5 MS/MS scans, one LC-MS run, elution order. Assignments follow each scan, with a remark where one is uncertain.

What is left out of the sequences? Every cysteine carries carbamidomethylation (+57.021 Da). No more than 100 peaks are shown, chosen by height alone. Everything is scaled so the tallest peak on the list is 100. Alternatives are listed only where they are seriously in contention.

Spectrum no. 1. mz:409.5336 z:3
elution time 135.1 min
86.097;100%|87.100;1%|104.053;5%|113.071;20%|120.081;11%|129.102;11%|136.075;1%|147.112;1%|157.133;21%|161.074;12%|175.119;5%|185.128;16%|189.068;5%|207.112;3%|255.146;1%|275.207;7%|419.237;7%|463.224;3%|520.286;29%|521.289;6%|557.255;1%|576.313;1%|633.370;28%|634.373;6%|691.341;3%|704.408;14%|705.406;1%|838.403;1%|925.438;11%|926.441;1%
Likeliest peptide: IGMSFDWDKK
Confidence: 99%
Alternatives: nothing close
Formula: C56H83N13O16S | Calculated mass: 1225.5801 Da | Backbone bonds with an ion: 7 of 9 | Taxon: Pseudomonas putida | Residues whose order the peaks leave open: G2-M3, W7-D8
Peaks accounted for:
86.097,immonium L/I
87.100,immonium L/I isotope
104.053,immonium M
120.081,immonium F
129.102,y(1)-H2O
147.112,y(1)
161.074,int(GM-CO)
189.068,int(GM)
275.207,y(2)
463.224,y(7)++
557.255,y(9)++
576.313,y(4)
691.341,y(5)
838.403,y(6)
925.438,y(7)
926.441,y(7) isotope
Probably mixed in: LAITFPR [z=2] - y(1) 175.119, b(2) 185.128, y(3) 419.237, y(4) 520.286, y(5) 633.370, y(6) 704.408

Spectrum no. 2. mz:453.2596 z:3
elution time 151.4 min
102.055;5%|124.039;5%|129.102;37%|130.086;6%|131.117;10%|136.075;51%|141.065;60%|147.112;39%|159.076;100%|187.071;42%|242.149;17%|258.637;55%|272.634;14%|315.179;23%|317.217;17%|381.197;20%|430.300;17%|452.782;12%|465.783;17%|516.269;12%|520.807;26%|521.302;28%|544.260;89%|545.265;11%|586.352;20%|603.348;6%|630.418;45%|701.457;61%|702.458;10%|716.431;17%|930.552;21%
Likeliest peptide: GELQTLIKDAAAK
Confidence: 90%
Alternatives: nothing close
Formula: C59H104N16O20 | Calculated mass: 1356.7613 Da | Backbone bonds with an ion: 5 of 12 | Taxon: Pseudomonas putida | Residues whose order the peaks leave open: G1-E2, L3-Q4, T5-L6, K8-A12
Peaks accounted for:
102.055,immonium E
129.102,y(1)-H2O
130.086,y(1)-NH3
147.112,y(1)
159.076,a(2)
187.071,b(2)
465.783,y(9)++
520.807,y(10)-H2O++
521.302,y(10)-NH3++
586.352,y(11)++
603.348,y(6)
716.431,y(7)
930.552,y(9)
Probably mixed in: RHSYIASLLGIK [z=3] - y(3) 317.217, b(3) 381.197, y(4) 430.300, b(4) 544.260, y(6) 630.418, y(7) 701.457

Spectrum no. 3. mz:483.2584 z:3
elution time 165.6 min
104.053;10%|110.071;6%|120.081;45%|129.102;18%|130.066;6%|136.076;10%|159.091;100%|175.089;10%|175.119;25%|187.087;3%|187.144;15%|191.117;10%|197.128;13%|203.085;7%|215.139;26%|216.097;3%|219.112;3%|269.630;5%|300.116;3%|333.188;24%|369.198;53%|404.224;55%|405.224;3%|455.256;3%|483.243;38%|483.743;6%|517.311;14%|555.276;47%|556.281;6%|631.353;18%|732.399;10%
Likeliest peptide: MAIGETLTNLAASR
Confidence: 35%
Alternatives: MAIGETITNLAASR (30%); MAIGETLTNIAASR (30%)
Peaks accounted for (top candidate):
104.053,immonium M
175.089,a(2)
175.119,y(1)
203.085,b(2)
333.188,y(3)
404.224,y(4)
405.224,y(4) isotope
517.311,y(5)
631.353,y(6)
732.399,y(7)

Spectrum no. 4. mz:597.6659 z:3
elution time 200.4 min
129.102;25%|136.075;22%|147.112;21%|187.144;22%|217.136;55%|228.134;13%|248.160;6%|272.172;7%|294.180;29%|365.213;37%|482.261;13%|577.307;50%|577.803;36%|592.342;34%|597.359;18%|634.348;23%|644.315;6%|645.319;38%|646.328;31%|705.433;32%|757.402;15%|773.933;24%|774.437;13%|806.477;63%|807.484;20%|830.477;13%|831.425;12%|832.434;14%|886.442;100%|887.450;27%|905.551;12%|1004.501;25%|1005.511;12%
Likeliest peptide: MLNRELEVTLNLAFK
Confidence: 99%
Alternatives: nothing close
Formula: C80H135N21O23S | Calculated mass: 1789.9760 Da | Backbone bonds with an ion: 11 of 14 | Taxon: Pseudomonas putida | Residues whose order the peaks leave open: N3-E5, N11-L12
Peaks accounted for:
129.102,y(1)-H2O
147.112,y(1)
217.136,a(2)
228.134,int(LN)
294.180,y(2)
365.213,y(3)
592.342,y(5)
644.315,b(5)
705.433,y(6)
757.402,b(6)
773.933,y(13)++
774.437,y(13)++ isotope
806.477,y(7)
807.484,y(7) isotope
830.477,y(14)++
886.442,b(7)
887.450,b(7) isotope
905.551,y(8)

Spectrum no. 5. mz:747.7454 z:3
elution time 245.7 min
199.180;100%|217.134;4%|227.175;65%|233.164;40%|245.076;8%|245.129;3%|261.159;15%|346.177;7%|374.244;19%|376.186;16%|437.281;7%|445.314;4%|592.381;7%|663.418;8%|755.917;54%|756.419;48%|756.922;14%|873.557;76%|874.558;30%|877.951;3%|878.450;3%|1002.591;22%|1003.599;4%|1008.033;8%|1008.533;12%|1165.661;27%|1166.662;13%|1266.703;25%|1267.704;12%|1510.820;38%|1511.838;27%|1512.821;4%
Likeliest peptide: LLFLDEPFTYEPLAFGLKK
Confidence: 99%
Alternatives: nothing close
Formula: C111H165N21O28 | Calculated mass: 2240.2133 Da | Backbone bonds with an ion: 11 of 18 | Taxon: Pseudomonas putida | Residues whose order the peaks leave open: D5-E6, P7-F8, P12-L13, G16-K19
Peaks accounted for:
199.180,a(2)
217.134,int(PF-CO)
227.175,b(2)
233.164,int(LF-CO)
245.076,int(DE)
245.129,int(PF)
261.159,int(LF)
346.177,int(PFT)
374.244,b(3)
376.186,int(FLD)
437.281,y(8)++
445.314,y(4)
592.381,y(5)
663.418,y(6)
755.917,y(13)++
756.419,y(13)++ isotope
756.922,y(13)++ 2nd isotope
873.557,y(8)
874.558,y(8) isotope
877.951,y(15)++
878.450,y(15)++ isotope
1002.591,y(9)
1003.599,y(9) isotope
1008.033,y(17)++
1008.533,y(17)++ isotope
1165.661,y(10)
1166.662,y(10) isotope
1266.703,y(11)
1267.704,y(11) isotope
1510.820,y(13)

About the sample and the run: Species sampled: Pseudomonas putida KT2440. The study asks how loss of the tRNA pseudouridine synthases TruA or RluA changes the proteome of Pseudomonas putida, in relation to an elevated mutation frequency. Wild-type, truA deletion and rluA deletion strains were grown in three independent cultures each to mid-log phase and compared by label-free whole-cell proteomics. Sample details: strain: PaW85 (KT2440 isogenic); material: whole cells; genotype: wild type; medium: M9 glucose + casamino acids; time: mid-log phase. The protease used was trypsin. These spectra were measured on LTQ Orbitrap XL.